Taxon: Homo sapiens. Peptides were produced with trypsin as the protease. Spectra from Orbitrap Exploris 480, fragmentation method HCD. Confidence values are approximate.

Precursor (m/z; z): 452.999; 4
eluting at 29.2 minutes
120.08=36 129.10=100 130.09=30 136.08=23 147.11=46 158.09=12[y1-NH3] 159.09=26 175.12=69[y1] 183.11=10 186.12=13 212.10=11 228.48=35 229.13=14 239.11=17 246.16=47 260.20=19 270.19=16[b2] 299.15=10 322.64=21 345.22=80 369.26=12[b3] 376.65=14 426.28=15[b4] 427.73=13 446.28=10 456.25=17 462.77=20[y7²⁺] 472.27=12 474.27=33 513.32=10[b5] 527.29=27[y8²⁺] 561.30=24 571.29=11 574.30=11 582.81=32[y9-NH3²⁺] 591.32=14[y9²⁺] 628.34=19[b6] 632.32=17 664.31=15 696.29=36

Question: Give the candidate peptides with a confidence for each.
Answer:
#1 RLVGSDQETLRIHER, 0.99

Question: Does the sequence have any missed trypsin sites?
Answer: Yes, 2: after R1 and R11.